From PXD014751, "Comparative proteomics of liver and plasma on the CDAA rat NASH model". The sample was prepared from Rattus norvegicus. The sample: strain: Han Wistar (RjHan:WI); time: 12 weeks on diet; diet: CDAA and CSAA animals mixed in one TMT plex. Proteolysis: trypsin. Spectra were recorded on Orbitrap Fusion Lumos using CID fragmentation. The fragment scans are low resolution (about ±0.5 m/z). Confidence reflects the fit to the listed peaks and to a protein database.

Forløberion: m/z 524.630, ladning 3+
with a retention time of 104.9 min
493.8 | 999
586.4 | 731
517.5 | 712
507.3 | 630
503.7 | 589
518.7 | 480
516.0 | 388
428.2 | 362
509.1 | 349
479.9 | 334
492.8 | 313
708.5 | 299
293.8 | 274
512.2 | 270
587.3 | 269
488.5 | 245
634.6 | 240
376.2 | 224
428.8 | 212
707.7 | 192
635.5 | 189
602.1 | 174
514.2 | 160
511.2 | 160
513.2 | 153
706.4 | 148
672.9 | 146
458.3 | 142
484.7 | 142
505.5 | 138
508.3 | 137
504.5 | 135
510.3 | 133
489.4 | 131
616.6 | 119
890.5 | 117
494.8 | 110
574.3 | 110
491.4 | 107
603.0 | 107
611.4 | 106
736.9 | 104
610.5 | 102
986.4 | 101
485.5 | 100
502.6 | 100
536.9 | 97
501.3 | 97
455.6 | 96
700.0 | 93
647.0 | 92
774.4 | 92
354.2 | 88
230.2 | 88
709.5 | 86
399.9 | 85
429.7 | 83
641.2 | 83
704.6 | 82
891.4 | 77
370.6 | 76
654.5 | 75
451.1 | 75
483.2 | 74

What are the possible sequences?
1. [TMT6plex]-GLHC[Carbamidomethyl]TGMPIK[TMT6plex], probability 0.99

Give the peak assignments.
493.8 = b7 2+ | 586.4 = y3 | 428.2 = b6 2+ | 293.8 = y3 2+ | 587.3 = y3 isotope | 376.2 = y1 | 986.4 = b7 | 774.4 = y5 | 399.9 = b5 2+

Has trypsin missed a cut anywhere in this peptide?
No.

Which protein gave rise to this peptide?
Leucine--tRNA ligase, cytoplasmic (Lars1, Q5PPJ6), residues 91 to 100; number of other genes with the same peptide: 1.

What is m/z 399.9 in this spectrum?
m/z 399.9, ion b5 2+, the first 5 residues (GLHCT), charge 2+.